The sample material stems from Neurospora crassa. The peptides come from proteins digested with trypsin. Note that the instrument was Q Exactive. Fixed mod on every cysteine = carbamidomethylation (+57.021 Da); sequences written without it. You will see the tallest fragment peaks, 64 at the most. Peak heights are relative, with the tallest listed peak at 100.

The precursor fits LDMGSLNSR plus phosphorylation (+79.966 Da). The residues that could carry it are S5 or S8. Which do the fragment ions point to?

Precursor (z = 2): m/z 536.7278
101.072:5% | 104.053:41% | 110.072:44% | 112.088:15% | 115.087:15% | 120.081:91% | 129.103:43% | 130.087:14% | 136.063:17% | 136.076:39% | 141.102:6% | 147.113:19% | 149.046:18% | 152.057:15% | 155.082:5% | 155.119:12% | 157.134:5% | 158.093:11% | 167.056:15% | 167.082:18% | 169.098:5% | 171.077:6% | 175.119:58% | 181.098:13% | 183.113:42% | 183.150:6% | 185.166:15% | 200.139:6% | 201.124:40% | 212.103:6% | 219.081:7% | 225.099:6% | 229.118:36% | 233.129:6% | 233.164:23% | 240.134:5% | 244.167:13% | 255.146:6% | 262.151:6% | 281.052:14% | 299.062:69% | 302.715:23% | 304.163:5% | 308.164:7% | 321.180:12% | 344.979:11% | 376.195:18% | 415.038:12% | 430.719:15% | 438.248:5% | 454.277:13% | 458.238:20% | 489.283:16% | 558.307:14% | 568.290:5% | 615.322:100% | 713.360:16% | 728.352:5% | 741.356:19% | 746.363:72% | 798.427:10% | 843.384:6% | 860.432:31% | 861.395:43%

Putting the modification on S5 matches y2 at 262.151, y3 at 376.195 and y4 at 489.283; putting it on S8 does not. S5 carries the modification: LDMGS[Phospho]LNSR.

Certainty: confident
Interpreted peaks: Imm-M at 104.053 | Imm-R-NH3 at 112.088 | y1-NH3 at 158.093 | y1 at 175.119 | a2 at 201.124 | b2 at 229.118 | y2 at 262.151 | y6-H3PO4²⁺ at 308.164 | y3 at 376.195 | y4 at 489.283 | y6-H3PO4 at 615.322 | y7-H3PO4 at 746.363 | y8-H3PO4 at 861.395